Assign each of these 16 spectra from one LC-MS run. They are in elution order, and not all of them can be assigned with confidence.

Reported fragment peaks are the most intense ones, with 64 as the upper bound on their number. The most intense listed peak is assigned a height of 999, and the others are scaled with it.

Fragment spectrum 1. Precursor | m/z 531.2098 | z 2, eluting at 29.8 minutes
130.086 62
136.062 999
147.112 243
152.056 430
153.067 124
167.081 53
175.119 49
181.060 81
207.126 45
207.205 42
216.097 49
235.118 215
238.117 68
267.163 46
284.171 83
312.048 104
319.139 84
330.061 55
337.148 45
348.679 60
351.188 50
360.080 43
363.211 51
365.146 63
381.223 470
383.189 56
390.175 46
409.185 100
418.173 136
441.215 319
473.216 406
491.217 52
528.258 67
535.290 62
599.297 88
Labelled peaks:
  130.086 y1-NH3
  147.112 y1
  181.060 b2-H2O
  284.171 y2
  348.679 y6 2+
  363.211 y3-H2O
  365.146 b4-H3PO4
  381.223 y3
  383.189 y7-H3PO4 2+
  528.258 y4
  599.297 y5
Assignment: [Gln->pyro-Glu]-QSS[Phospho]PAM[Oxidation]PHK
Reliability: probable, 85%
Close rivals: [Gln->pyro-Glu]-QS[Phospho]SPAM[Oxidation]PHK, unlikely, 10%

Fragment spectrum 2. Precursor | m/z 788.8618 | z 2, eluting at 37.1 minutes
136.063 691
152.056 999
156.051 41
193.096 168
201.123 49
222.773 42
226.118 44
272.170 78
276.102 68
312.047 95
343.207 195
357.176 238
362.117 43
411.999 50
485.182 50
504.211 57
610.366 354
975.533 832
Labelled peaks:
  201.123 a2
  226.118 internal-PQ
  272.170 y2
  276.102 internal-QM[Oxidation]
  343.207 y3
  357.176 b3
  504.211 b4
  610.366 y6
  975.533 y10-H3PO4
Assignment: VEQM[Oxidation]PQAS[Phospho]PGLAPR
Reliability: probable, 90%
Close rivals: nothing close

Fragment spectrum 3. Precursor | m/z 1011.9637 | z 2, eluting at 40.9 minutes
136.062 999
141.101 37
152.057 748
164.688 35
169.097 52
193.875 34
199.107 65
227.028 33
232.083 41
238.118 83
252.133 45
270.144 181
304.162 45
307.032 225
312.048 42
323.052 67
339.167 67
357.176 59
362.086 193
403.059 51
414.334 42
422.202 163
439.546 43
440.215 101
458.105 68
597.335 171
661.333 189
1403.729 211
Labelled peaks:
  199.107 b2
  252.133 b3-H2O
  270.144 b3
  304.162 y2
  339.167 b4-H2O
  357.176 b4
  440.215 b5-H2O
  597.335 y5-CH4SO
  661.333 y5
Assignment: TPASTPVSGTPQAS[Phospho]PM[Oxidation]IER
Reliability: possible, 60%
Close rivals: TPASTPVSGT[Phospho]PQASPM[Oxidation]IER, unlikely, 20%; TPASTPVS[Phospho]GTPQASPM[Oxidation]IER, unlikely, 5%

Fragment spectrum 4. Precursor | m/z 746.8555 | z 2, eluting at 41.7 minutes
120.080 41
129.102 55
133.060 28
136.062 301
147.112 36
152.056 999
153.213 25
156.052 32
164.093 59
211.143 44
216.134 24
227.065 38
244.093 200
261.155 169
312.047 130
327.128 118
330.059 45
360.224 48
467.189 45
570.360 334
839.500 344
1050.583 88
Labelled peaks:
  129.102 y1-H2O
  147.112 y1
  211.143 internal-PL
  227.065 b2-NH3
  244.093 b2
  261.155 y2
  327.128 b3-H2O
  360.224 y3
  570.360 y5
  839.500 y8
  1050.583 y11-H3PO4
Assignment: DQTAS[Phospho]APATPLVNK
Reliability: probable, 90%
Close rivals: DQT[Phospho]ASAPATPLVNK, unlikely, 10%

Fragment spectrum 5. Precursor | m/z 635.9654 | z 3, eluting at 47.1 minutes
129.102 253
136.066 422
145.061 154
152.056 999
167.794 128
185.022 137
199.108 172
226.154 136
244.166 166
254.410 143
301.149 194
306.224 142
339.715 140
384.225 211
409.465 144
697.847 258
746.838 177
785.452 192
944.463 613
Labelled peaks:
  129.102 y1-H2O
  145.061 b2
  226.154 y2-H2O
  244.166 y2
  301.149 b4
  384.225 y4-H3PO4
  697.847 y13-H3PO4 2+
  746.838 y13 2+
  944.463 y9-H3PO4
Assignment: SGVGLSSYLSTEKDAS[Phospho]PK
Reliability: probable, 85%
Close rivals: nothing close

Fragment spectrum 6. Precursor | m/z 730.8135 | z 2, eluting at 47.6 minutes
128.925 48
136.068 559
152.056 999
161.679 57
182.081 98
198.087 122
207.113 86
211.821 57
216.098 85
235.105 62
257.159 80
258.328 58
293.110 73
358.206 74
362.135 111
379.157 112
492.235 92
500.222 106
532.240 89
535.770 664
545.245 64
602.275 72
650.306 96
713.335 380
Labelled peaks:
  182.081 y1
  207.113 a2
  235.105 b2
  293.110 y2-NH3
  379.157 y3-H3PO4
  500.222 b4
  650.306 y6-H3PO4
  713.335 b7
Assignment: AYQHGGVTGLS[Phospho]QY
Reliability: likely, 75%
Close rivals: AYQHGGVT[Phospho]GLSQY, unlikely, 10%

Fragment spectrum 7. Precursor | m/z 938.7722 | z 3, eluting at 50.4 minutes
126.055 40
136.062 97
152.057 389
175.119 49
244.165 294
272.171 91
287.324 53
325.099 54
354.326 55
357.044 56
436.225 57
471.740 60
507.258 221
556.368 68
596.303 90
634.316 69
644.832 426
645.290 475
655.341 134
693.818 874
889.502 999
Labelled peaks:
  244.165 y2
  596.303 y12-H3PO4 2+
  644.832 y13-H3PO4 2+
  645.290 y12 2+
  655.341 y6
  693.818 y13 2+
Assignment: LLSM[Oxidation]PGAQGAAAAGSEPPPATTS[Phospho]PEGQPK
Reliability: possible, 45%
Close rivals: LLSM[Oxidation]PGAQGAAAAGSEPPPATT[Phospho]SPEGQPK, unlikely, 10%; LLSM[Oxidation]PGAQGAAAAGSEPPPAT[Phospho]TSPEGQPK, unlikely, 5%

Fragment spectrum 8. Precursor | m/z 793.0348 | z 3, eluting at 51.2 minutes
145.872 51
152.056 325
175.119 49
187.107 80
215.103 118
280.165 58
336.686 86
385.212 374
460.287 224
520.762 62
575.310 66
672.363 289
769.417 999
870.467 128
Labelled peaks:
  175.119 y1
  187.107 a2
  215.103 b2
  336.686 y6 2+
  385.212 y7 2+
  460.287 y4
  575.310 y5
  672.363 y6
  769.417 y7
  870.467 y8
Assignment: DVATS[Phospho]PISPTENNTTPPDALTR
Reliability: possible, 40%
Close rivals: DVATSPIS[Phospho]PTENNTTPPDALTR, unlikely, 35%; DVAT[Phospho]SPISPTENNTTPPDALTR, unlikely, 5%

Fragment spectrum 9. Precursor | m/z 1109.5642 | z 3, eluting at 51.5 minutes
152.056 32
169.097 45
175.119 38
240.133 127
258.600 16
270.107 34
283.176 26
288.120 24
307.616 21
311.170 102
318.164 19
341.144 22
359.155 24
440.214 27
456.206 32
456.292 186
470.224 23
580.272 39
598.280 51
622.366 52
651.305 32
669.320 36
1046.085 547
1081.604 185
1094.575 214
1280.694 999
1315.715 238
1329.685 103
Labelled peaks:
  169.097 internal-AP
  175.119 y1
  240.133 internal-AAP
  270.107 b3-H2O
  288.120 b3
  311.170 internal-AAPA
  341.144 b4-H2O
  359.155 b4
  456.206 b5
  456.292 y4
  470.224 internal-PTAEA
  580.272 b7-H2O
  598.280 b7
  622.366 y6-H3PO4
  651.305 b8-H2O
  669.320 b8
  1046.085 y20-H3PO4 2+
  1081.604 y21-H3PO4 2+
  1280.694 y25-H3PO4 2+
  1329.685 y25 2+
Assignment: ESAAPAAAPTAEAPPPSVVTRPEPQALPS[Phospho]PAIR
Reliability: probable, 90%
Close rivals: nothing close

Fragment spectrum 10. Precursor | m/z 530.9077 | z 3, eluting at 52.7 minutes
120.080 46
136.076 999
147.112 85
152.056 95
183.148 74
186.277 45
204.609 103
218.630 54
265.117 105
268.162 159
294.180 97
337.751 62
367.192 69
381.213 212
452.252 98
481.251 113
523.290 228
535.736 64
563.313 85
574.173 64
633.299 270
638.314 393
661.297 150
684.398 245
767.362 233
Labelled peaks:
  120.080 imm F
  136.076 imm Y
  147.112 y1
  183.148 a2
  294.180 y2
  367.192 b4-H3PO4
  381.213 y3
  452.252 y4
  523.290 y5
  563.313 b6-H3PO4
  633.299 a6
  638.314 y6
  661.297 b6
  767.362 y7
Assignment: LPSS[Phospho]PVYEDAASFK
Reliability: likely, 75%
Close rivals: LPS[Phospho]SPVYEDAASFK, unlikely, 25%

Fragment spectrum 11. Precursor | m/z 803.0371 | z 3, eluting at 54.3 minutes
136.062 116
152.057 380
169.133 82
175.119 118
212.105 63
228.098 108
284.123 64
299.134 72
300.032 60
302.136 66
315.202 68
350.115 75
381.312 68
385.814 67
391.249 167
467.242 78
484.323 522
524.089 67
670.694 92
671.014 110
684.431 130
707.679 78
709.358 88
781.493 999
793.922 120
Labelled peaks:
  175.119 y1
  228.098 b3-H2O
  284.123 internal-TAE-H2O
  299.134 b4-H2O
  302.136 internal-TAE
  391.249 y7 2+
  484.323 y4
  684.431 y6
  781.493 y7
Assignment: SGTAETEPVEQDS[Phospho]SQPSLPLVR
Reliability: unlikely, 25%
Close rivals: SGTAETEPVEQDSS[Phospho]QPSLPLVR, unlikely, 15%; S[Phospho]GTAETEPVEQDSSQPSLPLVR, unlikely, 5%; SGTAET[Phospho]EPVEQDSSQPSLPLVR, unlikely, 5%

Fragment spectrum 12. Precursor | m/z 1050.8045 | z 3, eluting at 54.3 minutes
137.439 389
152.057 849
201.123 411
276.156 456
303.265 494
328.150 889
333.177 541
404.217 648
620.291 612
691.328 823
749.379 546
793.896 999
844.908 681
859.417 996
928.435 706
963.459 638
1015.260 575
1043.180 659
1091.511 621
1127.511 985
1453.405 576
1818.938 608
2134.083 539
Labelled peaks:
  201.123 a2
  276.156 y2
  328.150 internal-PTE
  333.177 y3
  404.217 y4
  620.291 y6
  691.328 y7
  859.417 y9
  928.435 y10-H3PO4
  963.459 y19-H3PO4 2+
  1127.511 b11
Assignment: VEGSPTEEANLPTELQDNSLS[Phospho]PAASEAGEK
Reliability: probable, 90%
Close rivals: nothing close

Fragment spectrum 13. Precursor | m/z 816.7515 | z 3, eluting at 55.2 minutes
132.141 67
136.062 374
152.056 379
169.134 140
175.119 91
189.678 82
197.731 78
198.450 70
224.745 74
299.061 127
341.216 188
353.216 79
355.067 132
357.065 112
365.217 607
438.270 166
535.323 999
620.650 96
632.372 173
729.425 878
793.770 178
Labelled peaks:
  341.216 y3
  365.217 y7 2+
  438.270 y4
  535.323 y5
  632.372 y6
  729.425 y7
Assignment: TLSSPSLQTDGIAAT[Phospho]PVPPPPPPK
Reliability: possible, 40%
Close rivals: TLSS[Phospho]PSLQTDGIAATPVPPPPPPK, unlikely, 10%

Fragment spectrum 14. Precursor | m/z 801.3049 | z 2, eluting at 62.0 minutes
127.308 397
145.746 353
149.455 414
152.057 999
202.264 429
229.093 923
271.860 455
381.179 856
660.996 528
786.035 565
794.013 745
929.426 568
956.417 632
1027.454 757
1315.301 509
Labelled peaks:
  229.093 b2
  381.179 y3
  956.417 y8-H3PO4
  1027.454 y9-H3PO4
Assignment: NNM[Oxidation]TAS[Phospho]MFDLSM[Oxidation]K
Reliability: probable, 85%
Close rivals: nothing close

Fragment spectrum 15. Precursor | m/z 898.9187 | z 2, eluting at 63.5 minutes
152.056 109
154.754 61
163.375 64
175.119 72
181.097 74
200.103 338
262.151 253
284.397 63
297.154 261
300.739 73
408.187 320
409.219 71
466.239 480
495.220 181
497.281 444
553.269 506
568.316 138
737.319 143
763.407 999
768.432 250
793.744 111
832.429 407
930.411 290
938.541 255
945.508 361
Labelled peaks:
  175.119 y1
  200.103 internal-AQ
  262.151 y2
  297.154 b3
  408.187 b4-NH3
  409.219 y3
  466.239 y4
  495.220 b5-NH3
  553.269 y5
  737.319 b7-NH3
  763.407 y7
  832.429 y8-H3PO4
  930.411 y8
  945.508 y9-H3PO4
Assignment: QPAQSQNLS[Phospho]PLSGFSR
Reliability: confident, 99%
Close rivals: nothing close

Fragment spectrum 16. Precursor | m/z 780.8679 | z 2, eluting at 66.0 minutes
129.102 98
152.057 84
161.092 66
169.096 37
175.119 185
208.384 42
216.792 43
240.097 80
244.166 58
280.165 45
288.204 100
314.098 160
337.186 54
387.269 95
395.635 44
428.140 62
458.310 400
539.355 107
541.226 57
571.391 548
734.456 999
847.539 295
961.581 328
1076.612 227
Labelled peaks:
  175.119 y1
  288.204 y2
  387.269 y3
  458.310 y4
  571.391 y5
  734.456 y6
  847.539 y7
  961.581 y8
  1076.612 y9
Assignment: TS[Phospho]SEDNLYLAVLR
Reliability: possible, 50%
Close rivals: TSS[Phospho]EDNLYLAVLR, unlikely, 25%; T[Phospho]SSEDNLYLAVLR, unlikely, 20%

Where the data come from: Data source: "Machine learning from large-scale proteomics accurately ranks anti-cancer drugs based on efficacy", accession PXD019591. The sample comes from Homo sapiens. Recorded for this sample: material: cancer cell line. Digestion of the proteins employed trypsin. The instrument in this experiment was Q Exactive Plus.